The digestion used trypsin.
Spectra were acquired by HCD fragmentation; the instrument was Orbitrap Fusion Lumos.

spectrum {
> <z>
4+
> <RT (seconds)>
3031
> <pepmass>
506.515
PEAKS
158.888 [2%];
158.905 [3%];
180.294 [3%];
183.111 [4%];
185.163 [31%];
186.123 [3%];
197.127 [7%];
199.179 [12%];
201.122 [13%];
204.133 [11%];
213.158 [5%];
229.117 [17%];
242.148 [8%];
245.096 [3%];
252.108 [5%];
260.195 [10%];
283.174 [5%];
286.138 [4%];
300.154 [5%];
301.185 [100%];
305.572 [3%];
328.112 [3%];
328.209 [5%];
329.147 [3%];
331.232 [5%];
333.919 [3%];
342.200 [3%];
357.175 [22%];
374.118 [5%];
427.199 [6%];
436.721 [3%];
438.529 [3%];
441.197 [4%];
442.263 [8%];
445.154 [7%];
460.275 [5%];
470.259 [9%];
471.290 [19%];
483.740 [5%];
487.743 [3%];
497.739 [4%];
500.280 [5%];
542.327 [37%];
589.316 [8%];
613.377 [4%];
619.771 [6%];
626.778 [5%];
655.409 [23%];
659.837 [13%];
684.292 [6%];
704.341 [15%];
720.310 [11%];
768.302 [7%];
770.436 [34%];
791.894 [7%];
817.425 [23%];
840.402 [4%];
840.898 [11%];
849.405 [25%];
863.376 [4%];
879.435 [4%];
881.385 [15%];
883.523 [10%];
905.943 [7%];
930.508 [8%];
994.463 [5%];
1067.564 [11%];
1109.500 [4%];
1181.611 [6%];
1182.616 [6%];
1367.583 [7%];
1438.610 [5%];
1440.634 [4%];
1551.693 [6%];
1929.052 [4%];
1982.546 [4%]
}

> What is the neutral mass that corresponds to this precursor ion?
Using (m/z − 1.00728) × 4, the mass is 2022.031 Da.

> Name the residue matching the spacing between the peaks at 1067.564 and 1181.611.
Measured gap 114.047 versus residue mass 114.043: a match to asparagine (N).

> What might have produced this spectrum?
VIIDTYHNHILDEEAIK
Confidence in the match: confident, 99%
Not ruled out: none

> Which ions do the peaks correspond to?
  260.195 y2
  331.232 y3
  460.275 y4
  589.316 y5
  704.341 y6
  817.425 y7
  930.508 y8
  1067.564 y9
  1181.611 y10
  659.837 y11^2
  791.894 y13^2
  849.405 y14^2
  905.943 y15^2
  213.158 b2
  442.263 y4-18
  840.402 y14-18^2
  840.898 y14-17^2
  185.163 a2
  342.200 internal IID
  374.118 internal DEE
  445.154 internal DEEA
  1182.616 y10 13C

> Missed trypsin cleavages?
No missed cleavages.